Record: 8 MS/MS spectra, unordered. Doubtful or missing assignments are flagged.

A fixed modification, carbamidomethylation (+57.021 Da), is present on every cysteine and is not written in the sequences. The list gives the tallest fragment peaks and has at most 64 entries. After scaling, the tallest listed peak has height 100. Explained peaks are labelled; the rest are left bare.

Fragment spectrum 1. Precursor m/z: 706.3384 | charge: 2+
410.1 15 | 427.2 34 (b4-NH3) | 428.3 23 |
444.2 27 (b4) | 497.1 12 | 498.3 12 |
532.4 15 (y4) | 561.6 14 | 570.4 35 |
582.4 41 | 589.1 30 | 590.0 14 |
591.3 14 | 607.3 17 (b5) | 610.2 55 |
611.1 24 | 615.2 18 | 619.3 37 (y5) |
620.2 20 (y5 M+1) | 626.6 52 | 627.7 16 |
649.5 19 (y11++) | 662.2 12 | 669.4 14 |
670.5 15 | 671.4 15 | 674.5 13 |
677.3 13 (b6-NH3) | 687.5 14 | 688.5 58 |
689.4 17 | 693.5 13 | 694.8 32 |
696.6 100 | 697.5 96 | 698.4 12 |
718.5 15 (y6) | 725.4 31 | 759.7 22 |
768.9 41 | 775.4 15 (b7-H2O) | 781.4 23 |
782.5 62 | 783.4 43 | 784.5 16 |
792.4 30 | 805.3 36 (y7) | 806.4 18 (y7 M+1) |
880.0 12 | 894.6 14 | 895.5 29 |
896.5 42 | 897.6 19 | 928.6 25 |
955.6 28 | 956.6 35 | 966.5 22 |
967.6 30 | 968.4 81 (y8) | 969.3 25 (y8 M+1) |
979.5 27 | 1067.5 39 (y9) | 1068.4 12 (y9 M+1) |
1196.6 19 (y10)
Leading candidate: NTEVYSVSEIDR 99%
Protein match: 3-isopropylmalate dehydrogenase (KP509_37G068000, A0A8T2Q8P5)
Order not shown by the fragments: E9-R12

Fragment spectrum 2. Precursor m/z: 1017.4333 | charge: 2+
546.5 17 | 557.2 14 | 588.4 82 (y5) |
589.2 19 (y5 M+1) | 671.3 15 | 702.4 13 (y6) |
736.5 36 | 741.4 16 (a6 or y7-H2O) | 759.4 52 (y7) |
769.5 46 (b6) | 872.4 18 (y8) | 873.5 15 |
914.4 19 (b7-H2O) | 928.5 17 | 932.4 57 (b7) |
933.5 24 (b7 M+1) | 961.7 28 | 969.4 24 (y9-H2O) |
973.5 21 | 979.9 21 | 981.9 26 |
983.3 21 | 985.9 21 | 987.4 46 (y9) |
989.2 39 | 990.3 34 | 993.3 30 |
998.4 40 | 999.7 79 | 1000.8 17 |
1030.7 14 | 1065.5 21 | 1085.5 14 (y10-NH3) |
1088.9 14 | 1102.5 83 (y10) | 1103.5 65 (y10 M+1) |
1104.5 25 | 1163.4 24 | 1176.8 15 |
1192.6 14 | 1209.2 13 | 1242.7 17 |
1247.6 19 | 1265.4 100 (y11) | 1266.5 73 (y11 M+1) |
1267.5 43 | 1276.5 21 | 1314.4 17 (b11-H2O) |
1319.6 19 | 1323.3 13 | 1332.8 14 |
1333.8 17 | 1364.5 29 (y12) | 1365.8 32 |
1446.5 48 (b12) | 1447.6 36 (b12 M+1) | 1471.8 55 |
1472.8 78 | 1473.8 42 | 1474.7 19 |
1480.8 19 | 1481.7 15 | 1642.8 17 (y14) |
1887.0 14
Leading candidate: IYDYDVYN[+0.9840]DLGNPDNDK 99%
Protein match: Lipoxygenase (KP509_38G012900, A0A8T2Q1X5)
Order not shown by the fragments: I1-D3, Y4-D5, P13-K17

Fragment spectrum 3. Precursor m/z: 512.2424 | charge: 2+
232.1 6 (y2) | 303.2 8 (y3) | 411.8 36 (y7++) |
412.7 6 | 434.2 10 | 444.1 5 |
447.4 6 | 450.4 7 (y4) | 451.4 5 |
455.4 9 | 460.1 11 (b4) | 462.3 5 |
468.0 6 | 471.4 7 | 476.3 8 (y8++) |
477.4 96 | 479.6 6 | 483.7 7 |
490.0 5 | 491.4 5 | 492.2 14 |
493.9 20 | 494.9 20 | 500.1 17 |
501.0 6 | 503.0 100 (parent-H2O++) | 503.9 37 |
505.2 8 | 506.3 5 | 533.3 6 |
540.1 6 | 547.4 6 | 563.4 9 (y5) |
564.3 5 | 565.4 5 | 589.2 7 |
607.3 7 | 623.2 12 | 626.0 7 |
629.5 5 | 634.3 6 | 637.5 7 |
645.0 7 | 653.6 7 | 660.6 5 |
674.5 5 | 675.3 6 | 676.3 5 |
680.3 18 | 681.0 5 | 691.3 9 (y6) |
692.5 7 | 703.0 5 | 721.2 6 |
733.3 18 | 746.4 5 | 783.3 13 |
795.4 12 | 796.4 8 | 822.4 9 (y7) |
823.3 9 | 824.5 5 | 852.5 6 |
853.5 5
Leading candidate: AEMQLM[+15.9949]AGR via the M+1 peak 60% / AEM[+15.9949]QLMAGR via the M+1 peak 35%
Protein match: Aspartate aminotransferase (KP509_20G012700, A0A8T2SEZ2)

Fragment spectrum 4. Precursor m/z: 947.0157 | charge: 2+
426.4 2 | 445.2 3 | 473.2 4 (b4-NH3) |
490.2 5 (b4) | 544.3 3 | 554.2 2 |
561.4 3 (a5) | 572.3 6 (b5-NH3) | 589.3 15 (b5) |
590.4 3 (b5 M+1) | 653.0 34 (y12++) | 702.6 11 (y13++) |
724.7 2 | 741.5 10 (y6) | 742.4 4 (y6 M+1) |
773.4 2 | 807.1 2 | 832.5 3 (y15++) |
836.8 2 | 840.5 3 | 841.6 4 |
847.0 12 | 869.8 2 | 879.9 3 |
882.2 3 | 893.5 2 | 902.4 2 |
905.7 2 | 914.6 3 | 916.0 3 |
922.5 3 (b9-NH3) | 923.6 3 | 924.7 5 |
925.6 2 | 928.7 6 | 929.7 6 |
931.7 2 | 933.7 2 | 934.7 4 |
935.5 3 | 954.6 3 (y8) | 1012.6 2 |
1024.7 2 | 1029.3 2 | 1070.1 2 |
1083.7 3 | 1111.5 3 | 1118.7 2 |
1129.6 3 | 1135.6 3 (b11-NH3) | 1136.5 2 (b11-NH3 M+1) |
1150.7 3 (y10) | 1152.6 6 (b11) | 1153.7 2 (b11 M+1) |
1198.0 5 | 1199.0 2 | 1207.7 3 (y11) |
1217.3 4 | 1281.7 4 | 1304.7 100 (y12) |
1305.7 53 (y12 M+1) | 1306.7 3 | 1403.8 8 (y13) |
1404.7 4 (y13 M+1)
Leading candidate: NN[+0.9840]LFVPGPVNVPEQVLR 85% / N[+0.9840]NLFVPGPVNVPEQVLR 10%
Protein match: alanine--glyoxylate transaminase (KP509_09G093100, A0A8T2U6I7)
Order not shown by the fragments: N1-N2, L3-F4, P8-V9, N10-V11, P12-R17

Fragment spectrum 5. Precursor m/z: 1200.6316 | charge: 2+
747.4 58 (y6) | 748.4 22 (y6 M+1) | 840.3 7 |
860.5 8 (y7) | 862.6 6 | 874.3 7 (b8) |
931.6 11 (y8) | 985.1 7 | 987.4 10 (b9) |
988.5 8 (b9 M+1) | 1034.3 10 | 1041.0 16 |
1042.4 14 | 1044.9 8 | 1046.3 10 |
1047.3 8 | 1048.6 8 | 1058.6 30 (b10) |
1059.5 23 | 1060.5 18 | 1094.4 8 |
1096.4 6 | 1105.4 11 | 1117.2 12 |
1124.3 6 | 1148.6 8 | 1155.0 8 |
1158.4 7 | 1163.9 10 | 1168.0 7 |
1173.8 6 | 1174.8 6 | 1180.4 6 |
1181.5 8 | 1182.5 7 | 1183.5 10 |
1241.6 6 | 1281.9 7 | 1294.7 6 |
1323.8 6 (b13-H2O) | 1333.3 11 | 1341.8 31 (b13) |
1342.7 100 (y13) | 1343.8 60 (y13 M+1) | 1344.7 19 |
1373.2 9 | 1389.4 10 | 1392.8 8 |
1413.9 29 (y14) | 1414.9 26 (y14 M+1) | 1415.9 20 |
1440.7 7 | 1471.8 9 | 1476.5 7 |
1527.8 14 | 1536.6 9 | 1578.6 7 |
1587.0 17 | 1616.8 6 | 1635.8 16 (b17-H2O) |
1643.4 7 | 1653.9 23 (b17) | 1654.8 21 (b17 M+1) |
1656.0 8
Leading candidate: PVNFTADELAPSVGAAIPTVFQR 90%
Protein match: Glycine cleavage system P protein (KP509_33G048300, A0A8T2QQG9)
Order not shown by the fragments: P1-E8, P11-V13, G14-A15, P18-R23

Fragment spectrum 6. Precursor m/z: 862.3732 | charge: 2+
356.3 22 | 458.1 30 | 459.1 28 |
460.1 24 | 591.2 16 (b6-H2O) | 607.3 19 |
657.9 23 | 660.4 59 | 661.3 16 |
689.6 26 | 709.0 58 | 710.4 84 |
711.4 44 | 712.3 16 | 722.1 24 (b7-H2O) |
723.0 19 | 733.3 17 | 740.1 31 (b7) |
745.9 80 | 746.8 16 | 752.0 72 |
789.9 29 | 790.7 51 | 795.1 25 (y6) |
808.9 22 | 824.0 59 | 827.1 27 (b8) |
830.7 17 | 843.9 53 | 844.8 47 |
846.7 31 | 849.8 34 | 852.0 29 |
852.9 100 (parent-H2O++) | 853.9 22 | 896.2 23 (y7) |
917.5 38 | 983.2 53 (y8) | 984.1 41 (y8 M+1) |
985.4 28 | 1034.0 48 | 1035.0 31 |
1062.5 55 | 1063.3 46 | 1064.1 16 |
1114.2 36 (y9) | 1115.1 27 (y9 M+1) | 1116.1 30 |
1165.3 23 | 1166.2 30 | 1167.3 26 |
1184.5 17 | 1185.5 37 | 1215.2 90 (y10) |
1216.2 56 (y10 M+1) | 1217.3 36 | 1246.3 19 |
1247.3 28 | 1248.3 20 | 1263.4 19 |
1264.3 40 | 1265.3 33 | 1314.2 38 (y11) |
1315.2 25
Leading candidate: GFGFVTMSTEEEM[+15.9949]NK via the M+1 peak 99%
Protein match: RRM domain-containing protein (KP509_23G030100, A0A8T2S0Q3)
Order not shown by the fragments: G1-F4, E10-K15

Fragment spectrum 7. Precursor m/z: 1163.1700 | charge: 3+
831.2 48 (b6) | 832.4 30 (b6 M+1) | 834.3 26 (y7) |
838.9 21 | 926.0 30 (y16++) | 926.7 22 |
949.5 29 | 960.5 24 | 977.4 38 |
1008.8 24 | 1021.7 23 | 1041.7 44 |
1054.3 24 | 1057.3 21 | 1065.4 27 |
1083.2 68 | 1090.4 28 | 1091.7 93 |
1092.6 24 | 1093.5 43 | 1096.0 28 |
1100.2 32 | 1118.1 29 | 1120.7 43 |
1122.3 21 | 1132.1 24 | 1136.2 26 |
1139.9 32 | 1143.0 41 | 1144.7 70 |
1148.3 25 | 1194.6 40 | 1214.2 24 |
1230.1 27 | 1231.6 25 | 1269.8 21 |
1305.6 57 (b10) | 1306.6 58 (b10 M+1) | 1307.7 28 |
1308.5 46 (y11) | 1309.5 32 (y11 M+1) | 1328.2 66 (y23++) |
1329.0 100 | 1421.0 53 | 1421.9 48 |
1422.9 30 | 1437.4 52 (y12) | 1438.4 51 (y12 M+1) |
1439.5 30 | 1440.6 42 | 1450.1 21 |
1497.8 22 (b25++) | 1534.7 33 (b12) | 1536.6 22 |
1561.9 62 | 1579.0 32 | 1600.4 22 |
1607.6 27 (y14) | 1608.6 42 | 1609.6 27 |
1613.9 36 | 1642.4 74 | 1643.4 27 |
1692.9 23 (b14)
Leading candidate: YKYDNFPTYITQTGWGIEDEDDNLDDDSR via the M+2 peak 70% / YKYDNFPTYITQTGWGIEDEDDN[+0.9840]LDDDSR via the M+1 peak 15% / something else 15%
Protein match: Beta-glucosidase (KP509_24G003600, A0A8T2RU61)

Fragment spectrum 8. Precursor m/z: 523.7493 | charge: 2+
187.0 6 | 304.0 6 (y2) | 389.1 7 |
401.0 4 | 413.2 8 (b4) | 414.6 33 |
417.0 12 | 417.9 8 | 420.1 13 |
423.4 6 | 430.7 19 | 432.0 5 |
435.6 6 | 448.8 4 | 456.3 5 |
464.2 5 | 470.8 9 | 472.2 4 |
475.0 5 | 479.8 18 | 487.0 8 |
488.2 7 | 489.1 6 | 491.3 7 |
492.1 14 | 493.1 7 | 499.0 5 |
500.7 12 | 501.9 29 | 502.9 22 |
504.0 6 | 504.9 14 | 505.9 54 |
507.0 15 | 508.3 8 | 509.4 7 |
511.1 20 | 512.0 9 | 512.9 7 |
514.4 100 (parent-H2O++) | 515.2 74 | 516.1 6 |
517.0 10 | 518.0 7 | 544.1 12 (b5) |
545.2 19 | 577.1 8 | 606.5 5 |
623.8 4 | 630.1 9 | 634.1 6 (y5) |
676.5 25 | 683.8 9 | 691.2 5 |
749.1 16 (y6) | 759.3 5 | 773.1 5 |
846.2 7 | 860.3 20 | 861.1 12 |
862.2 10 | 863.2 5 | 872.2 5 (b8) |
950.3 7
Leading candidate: PSIDMQAER 99%
Protein match: Uncharacterized protein (KP509_20G012800, A0A8T2SGY3)
Order not shown by the fragments: P1-I3, Q6-A7

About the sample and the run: The origin of the sample is Ceratopteris richardii. Proteins were digested with trypsin. Spectrometer: Orbitrap Fusion. Fragment m/z values are accurate only to about 0.5.